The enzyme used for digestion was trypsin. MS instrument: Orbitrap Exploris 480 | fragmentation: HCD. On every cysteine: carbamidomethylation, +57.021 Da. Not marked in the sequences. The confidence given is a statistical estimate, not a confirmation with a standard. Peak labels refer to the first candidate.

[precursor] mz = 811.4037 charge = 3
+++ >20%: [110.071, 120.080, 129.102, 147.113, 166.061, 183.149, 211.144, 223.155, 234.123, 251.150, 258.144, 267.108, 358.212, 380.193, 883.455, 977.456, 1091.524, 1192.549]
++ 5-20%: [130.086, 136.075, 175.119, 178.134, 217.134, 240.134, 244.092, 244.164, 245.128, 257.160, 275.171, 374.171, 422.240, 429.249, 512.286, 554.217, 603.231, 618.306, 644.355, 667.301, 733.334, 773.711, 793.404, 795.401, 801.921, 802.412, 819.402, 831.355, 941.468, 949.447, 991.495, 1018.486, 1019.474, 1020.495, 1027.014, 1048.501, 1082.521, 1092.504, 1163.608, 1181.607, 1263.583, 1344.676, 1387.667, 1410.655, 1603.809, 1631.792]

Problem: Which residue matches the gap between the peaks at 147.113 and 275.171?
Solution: Between the peaks lies a gap of 128.058, matching glutamine (Q), for which the residue mass is 128.059.

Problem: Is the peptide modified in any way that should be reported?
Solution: No modification to report.

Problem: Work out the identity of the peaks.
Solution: 147.113 y1 +K; 275.171 y2 +Q; 422.240 y3 +F; 795.401 y6 +PFE; 1163.608 y10; 801.921 y13++ +PWR; 883.455 y14++ +Y; 991.495 y16++ +TD; 1027.014 y17++ +A; 1091.524 y18++ +E; 773.711 y19+++ +H; 251.150 b2 +LH; 380.193 b3 +E; 667.301 b6 +ATD; 819.402 b14++; 941.468 b16++ +PF; 129.102 y1-H2O; 130.086 y1-NH3; 257.160 y2-H2O; 258.144 y2-NH3; 793.404 y13-NH3++; 1082.521 y18-H2O++; 223.155 a2; 217.134 internal-PF-CO; 245.128 internal-PF; 267.108 internal-HE; 374.171 internal-PFE; 110.071 imm H; 120.080 imm F; 136.075 imm Y

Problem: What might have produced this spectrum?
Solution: LHEATDYPWRPALSPFEFQK
P(correct): 0.99
Other candidates: none